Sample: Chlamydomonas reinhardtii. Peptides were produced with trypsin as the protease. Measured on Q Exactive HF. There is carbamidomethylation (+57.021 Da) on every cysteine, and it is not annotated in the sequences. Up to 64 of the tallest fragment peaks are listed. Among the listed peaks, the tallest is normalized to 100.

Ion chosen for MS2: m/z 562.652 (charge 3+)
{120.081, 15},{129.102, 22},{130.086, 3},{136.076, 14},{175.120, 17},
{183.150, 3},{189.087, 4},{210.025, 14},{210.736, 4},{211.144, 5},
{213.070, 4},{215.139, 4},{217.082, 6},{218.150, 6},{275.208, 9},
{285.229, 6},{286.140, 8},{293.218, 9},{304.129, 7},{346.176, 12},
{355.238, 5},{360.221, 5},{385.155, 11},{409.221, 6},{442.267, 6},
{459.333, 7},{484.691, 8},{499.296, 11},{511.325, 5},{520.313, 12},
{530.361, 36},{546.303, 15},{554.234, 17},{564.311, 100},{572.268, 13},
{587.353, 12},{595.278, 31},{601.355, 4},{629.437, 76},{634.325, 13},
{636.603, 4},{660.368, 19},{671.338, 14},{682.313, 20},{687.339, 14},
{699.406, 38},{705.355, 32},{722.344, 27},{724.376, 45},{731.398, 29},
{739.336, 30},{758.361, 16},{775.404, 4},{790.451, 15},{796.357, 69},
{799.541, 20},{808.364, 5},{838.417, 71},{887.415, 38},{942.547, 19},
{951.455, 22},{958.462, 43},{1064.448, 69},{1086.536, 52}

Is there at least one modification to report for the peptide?
None.

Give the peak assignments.
275.21 y(2) | 459.33 y(4) | 530.36 y(5) | 629.44 y(6) | 799.54 y(8) | 217.08 b(2) | 758.36 b(7) | 887.42 b(8) | 958.46 b(9) | 129.10 y(1)-H2O | 130.09 y(1)-NH3 | 520.31 y(10)-H2O++ | 189.09 a(2)

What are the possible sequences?
DTGLKNEEAVVAALKK
Chance of being right: 0.99